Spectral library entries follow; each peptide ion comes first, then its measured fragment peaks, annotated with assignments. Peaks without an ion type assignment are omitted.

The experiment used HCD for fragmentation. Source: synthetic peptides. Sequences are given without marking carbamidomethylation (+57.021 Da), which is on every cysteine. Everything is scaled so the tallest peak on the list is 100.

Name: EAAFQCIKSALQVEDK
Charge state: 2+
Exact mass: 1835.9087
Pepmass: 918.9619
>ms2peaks
moz=129.102 | ab=15 | assignment=y1-H2O;
moz=147.112 | ab=6 | assignment=y1;
moz=262.139 | ab=32 | assignment=y2;
moz=391.181 | ab=14 | assignment=y3;
moz=490.250 | ab=22 | assignment=y4;
moz=709.868 | ab=11 | assignment=y12++;
moz=731.398 | ab=12 | assignment=y6;
moz=818.924 | ab=18 | assignment=y14++;
moz=819.422 | ab=28 | assignment=y14++ 13C;
moz=845.908 | ab=12 | assignment=b15++;
moz=889.468 | ab=22 | assignment=y8;
moz=909.957 | ab=100 | assignment=p-H2O++;
moz=1017.556 | ab=40 | assignment=y9;
moz=1106.526 | ab=14 | assignment=b10;
moz=1290.663 | ab=11 | assignment=y11;
moz=1418.731 | ab=13 | assignment=y12;
moz=1446.725 | ab=10 | assignment=b13
//
Confidence in the match: 99%

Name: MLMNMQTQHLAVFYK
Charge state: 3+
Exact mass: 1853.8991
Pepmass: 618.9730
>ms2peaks
moz=104.053 | ab=3 | assignment=immonium M;
moz=120.081 | ab=3 | assignment=immonium F;
moz=129.102 | ab=3 | assignment=y1-H2O;
moz=136.076 | ab=3 | assignment=immonium Y;
moz=147.112 | ab=3 | assignment=y1;
moz=217.137 | ab=43 | assignment=a2;
moz=245.132 | ab=30 | assignment=b2;
moz=310.176 | ab=2 | assignment=y2;
moz=376.172 | ab=3 | assignment=b3;
moz=457.245 | ab=2 | assignment=y3;
moz=553.802 | ab=3 | assignment=y9++;
moz=575.295 | ab=3 | assignment=y14+++;
moz=608.827 | ab=2 | assignment=y10-H2O++;
moz=609.324 | ab=2 | assignment=y10-NH3++;
moz=612.970 | ab=3 | assignment=p-H2O+++;
moz=613.304 | ab=8 | assignment=p-NH3+++;
moz=683.353 | ab=10 | assignment=y11++;
moz=731.865 | ab=2 | assignment=y12-NH3++;
moz=740.373 | ab=25 | assignment=y12++;
moz=805.894 | ab=100 | assignment=y13++;
moz=862.437 | ab=23 | assignment=y14++;
moz=862.937 | ab=28 | assignment=y14++ 13C
//
Confidence in the match: 99%

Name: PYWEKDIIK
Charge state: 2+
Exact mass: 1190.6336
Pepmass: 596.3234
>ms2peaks
moz=129.102 | ab=9 | assignment=y1-H2O;
moz=130.086 | ab=6 | assignment=y1-NH3;
moz=136.076 | ab=2 | assignment=immonium Y;
moz=147.113 | ab=30 | assignment=y1;
moz=159.091 | ab=3 | assignment=immonium W;
moz=233.128 | ab=57 | assignment=a2;
moz=260.196 | ab=10 | assignment=y2;
moz=261.123 | ab=57 | assignment=b2;
moz=373.280 | ab=19 | assignment=y3;
moz=447.204 | ab=13 | assignment=b3;
moz=466.265 | ab=22 | assignment=y7++;
moz=470.296 | ab=2 | assignment=y4-H2O;
moz=488.308 | ab=8 | assignment=y4;
moz=523.274 | ab=6 | assignment=b8++;
moz=547.797 | ab=42 | assignment=y8++;
moz=576.248 | ab=13 | assignment=b4;
moz=587.320 | ab=40 | assignment=p-H2O++;
moz=616.403 | ab=15 | assignment=y5;
moz=745.444 | ab=23 | assignment=y6;
moz=801.361 | ab=3 | assignment=b6-H2O;
moz=819.368 | ab=16 | assignment=b6;
moz=931.524 | ab=100 | assignment=y7;
moz=1045.538 | ab=34 | assignment=b8;
moz=1094.587 | ab=17 | assignment=y8
//
Confidence in the match: 99%

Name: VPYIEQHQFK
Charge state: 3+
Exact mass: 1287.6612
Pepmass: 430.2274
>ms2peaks
moz=110.071 | ab=2 | assignment=immonium H;
moz=120.081 | ab=2 | assignment=immonium F;
moz=129.102 | ab=5 | assignment=y1-H2O;
moz=130.086 | ab=2 | assignment=y1-NH3;
moz=136.076 | ab=6 | assignment=immonium Y;
moz=147.113 | ab=4 | assignment=y1;
moz=169.133 | ab=6 | assignment=a2;
moz=197.128 | ab=4 | assignment=b2;
moz=233.128 | ab=17 | assignment=PY-CO internal;
moz=261.123 | ab=15 | assignment=PY internal;
moz=277.155 | ab=3 | assignment=y2-NH3;
moz=280.153 | ab=1 | assignment=y4++;
moz=294.181 | ab=4 | assignment=y2;
moz=335.670 | ab=2 | assignment=y5-NH3++;
moz=374.207 | ab=3 | assignment=PYI internal;
moz=397.204 | ab=100 | assignment=y9+++;
moz=404.229 | ab=2 | assignment=y3-H2O;
moz=408.703 | ab=3 | assignment=y6++;
moz=422.240 | ab=4 | assignment=y3;
moz=465.245 | ab=15 | assignment=y7++;
moz=503.250 | ab=3 | assignment=PYIE internal;
moz=508.254 | ab=2 | assignment=IEQH internal;
moz=538.267 | ab=2 | assignment=y8-NH3++;
moz=546.777 | ab=32 | assignment=y8++;
moz=559.299 | ab=7 | assignment=y4;
moz=586.298 | ab=2 | assignment=y9-H2O++;
moz=586.795 | ab=4 | assignment=y9-NH3++;
moz=595.303 | ab=70 | assignment=y9++;
moz=631.307 | ab=1 | assignment=PYIEQ internal;
moz=670.332 | ab=1 | assignment=y5-NH3;
moz=687.358 | ab=5 | assignment=y5;
moz=768.365 | ab=2 | assignment=PYIEQH internal;
moz=798.386 | ab=2 | assignment=y6-H2O;
moz=799.381 | ab=2 | assignment=y6-NH3;
moz=816.400 | ab=15 | assignment=y6;
moz=929.484 | ab=14 | assignment=y7;
moz=1092.546 | ab=4 | assignment=y8
//
Confidence in the match: 99%